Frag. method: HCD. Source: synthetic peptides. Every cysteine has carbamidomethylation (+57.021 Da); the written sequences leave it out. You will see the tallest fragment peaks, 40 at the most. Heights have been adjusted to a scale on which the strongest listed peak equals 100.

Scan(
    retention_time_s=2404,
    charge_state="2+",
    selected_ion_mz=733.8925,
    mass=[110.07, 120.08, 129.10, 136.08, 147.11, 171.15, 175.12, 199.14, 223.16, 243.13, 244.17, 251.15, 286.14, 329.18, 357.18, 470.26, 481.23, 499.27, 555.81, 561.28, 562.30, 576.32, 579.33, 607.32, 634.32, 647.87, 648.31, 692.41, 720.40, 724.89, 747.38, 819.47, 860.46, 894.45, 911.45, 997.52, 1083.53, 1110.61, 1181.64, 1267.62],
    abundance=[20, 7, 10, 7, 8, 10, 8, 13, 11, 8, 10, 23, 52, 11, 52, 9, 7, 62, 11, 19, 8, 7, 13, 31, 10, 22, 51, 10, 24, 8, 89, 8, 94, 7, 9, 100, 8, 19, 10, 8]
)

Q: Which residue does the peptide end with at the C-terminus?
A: It is arginine (R).

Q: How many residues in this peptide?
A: The peptide is 14 residues long.

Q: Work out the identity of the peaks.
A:
110.07 immonium H
175.12 y1
223.16 int(IH-CO)
251.15 int(IH)
286.14 b3
329.18 a4
357.18 b4
470.26 b5
499.27 y9++
555.81 y10++
561.28 y5
579.33 a6
607.32 b6
647.87 y12++
648.31 y6
692.41 a7
720.40 b7
724.89 p-H2O++
747.38 y7
819.47 b8
860.46 y8
997.52 y9
1110.61 y10
1181.64 y11

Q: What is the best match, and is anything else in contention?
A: GDLAIHLVSPMGTR [firm]

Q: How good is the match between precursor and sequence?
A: The deviation from the calculated m/z of 733.8928 is -0.5 ppm.

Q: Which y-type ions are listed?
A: y1, y5, y6, y7, y8, y9, y10, y11 and y12.

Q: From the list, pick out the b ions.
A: b3, b4, b5, b6, b7 and b8.

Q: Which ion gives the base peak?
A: m/z 997.52 is identified as y9, representing the last 9 residues (HLVSPMGTR), charge 1+.